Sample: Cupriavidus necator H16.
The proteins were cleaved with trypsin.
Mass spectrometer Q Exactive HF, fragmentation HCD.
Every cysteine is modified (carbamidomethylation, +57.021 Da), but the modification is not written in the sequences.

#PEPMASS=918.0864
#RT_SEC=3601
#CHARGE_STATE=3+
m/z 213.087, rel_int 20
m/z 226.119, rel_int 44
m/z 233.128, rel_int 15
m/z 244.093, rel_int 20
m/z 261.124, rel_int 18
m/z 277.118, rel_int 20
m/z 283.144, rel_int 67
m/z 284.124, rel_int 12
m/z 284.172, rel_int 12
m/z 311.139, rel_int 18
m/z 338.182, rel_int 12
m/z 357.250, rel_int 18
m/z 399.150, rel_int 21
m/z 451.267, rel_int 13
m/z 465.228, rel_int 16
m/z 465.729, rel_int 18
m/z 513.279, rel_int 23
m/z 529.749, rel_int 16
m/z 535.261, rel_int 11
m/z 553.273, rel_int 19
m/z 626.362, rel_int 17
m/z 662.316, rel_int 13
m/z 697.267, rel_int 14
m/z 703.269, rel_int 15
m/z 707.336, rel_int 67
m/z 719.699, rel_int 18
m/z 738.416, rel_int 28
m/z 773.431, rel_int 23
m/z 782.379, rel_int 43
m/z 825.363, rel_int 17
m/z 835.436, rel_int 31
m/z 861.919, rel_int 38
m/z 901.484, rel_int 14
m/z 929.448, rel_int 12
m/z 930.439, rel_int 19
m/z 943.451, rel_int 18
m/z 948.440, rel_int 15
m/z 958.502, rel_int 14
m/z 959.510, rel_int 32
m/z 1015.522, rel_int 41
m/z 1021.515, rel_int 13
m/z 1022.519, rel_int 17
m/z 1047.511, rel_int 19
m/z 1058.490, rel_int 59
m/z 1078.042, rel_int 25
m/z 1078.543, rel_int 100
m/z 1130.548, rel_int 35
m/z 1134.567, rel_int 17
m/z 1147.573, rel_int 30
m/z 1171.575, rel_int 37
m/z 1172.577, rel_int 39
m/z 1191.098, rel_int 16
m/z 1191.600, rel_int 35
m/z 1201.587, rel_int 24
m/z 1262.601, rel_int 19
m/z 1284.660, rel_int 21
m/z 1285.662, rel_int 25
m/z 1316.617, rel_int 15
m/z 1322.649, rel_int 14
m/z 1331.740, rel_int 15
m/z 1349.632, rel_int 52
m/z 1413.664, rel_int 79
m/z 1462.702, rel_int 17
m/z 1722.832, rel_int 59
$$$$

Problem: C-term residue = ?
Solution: K (lysine).

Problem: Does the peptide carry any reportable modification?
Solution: The answer is no.

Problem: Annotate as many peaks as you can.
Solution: 284.172 is y2 | 513.279 is y4 | 626.362 is y5 | 773.431 is y6 | 959.510 is y7 | 1147.573 is y9 | 1262.601 is y10 | 1349.632 is y11 | 1722.832 is y14 | 861.919 is y14^2+ | 943.451 is y15^2+ | 311.139 is b2 | 1130.548 is y9-NH3 | 283.144 is a2 | 244.093 is internal DGA

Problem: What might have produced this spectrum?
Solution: FYQDGAANYPYLSDGMWFLTQHK - 99%

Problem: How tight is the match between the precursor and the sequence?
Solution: m/z calculated: 918.0882. Resulting error: -2.0 ppm.